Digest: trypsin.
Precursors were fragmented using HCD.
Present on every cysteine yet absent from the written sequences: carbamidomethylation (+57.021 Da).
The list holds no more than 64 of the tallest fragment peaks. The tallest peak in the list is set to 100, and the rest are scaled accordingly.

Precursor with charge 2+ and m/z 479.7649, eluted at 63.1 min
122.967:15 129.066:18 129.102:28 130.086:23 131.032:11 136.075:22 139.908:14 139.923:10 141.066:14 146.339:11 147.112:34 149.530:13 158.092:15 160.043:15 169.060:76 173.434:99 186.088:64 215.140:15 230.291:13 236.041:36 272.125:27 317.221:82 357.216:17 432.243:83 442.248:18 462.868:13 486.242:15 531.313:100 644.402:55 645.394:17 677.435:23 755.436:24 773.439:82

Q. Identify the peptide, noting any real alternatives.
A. GQELVDGLK (prob. 0.99)

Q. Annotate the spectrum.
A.
147.112 → y1
317.221 → y3
432.243 → y4
531.313 → y5
644.402 → y6
773.439 → y7
186.088 → b2
129.102 → y1-H2O
130.086 → y1-NH3
755.436 → y7-H2O
442.248 → y8-H2O 2+
169.060 → b2-NH3
158.092 → a2
272.125 → int. VDG